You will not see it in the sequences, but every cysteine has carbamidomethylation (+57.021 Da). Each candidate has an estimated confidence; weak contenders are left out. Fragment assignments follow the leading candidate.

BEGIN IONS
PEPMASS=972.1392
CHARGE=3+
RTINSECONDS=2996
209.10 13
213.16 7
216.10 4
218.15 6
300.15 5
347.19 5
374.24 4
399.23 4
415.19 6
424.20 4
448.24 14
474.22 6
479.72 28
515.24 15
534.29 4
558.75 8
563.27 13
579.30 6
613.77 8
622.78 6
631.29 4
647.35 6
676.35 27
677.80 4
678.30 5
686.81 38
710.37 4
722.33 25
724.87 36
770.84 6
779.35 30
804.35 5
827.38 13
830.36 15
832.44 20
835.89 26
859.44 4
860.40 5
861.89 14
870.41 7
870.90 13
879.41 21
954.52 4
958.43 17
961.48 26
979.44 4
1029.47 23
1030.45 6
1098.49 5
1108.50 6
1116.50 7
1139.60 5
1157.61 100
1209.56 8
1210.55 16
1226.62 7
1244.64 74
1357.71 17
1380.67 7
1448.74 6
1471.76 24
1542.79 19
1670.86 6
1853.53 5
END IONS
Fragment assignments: 218.15 y2 +AK, 347.19 y3 +E, 448.24 y4 +T, 563.27 y5 +D, 676.35 y6 +L, 832.44 y8 +GV, 961.48 y9 +E, 1157.61 y11 +PV, 579.30 y11++, 1244.64 y12 +S, 1357.71 y13 +L, 1471.76 y14 +N, 1542.79 y15 +A, 1670.86 y16 +Q, 209.10 b2 +HA, 474.22 b4 +QH, 830.36 b9, 958.43 b10 +Q, 479.72 b10++, 1029.47 b11 +A, 515.24 b11++, 1116.50 b12 +S, 558.75 b12++, 622.78 b13++ +Q, 686.81 b14++ +Q, 722.33 b15++ +A, 779.35 b16++ +N, 835.89 b17++ +L, 879.41 b18++ +S, 1139.60 y11-H2O, 1226.62 y12-H2O, 1380.67 y28-NH3++, 1098.49 b12-H2O, 613.77 b13-H2O++, 677.80 b14-H2O++, 678.30 b14-NH3++, 770.84 b16-NH3++, 827.38 b17-NH3++, 870.41 b18-H2O++, 870.90 b18-NH3++, 213.16 int(VL), 216.10 int(SQ), 399.23 int(EGVL), 415.19 int(QQAS)
Peptide candidates:
* HAQHGGGGQQASQQANLSPVEGVLDTEAK | 0.99
Mods: none
Chemical formula: C120H192N40O45
Calculated monoisotopic mass: 2913.3965 Da
Precursor error: -0.3 ppm
Intensity explained: 83%
Cleavages seen: 19 of 28
From protein: Transcription termination factor Rho (rho, Q1D9H4)
Protein positions: 187-215
Organism: Myxococcus xanthus
Residues the ladder does not order: H1-A2, Q3-H4, G5-Q9, P19-V20, G22-V23, A28-K29

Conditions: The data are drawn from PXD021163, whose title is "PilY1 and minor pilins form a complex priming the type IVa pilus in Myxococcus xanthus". The sample was prepared from Myxococcus xanthus DK 1622. Sample conditions: strain: DK1622 derivative. Proteins were digested with trypsin. Instrument | Q Exactive.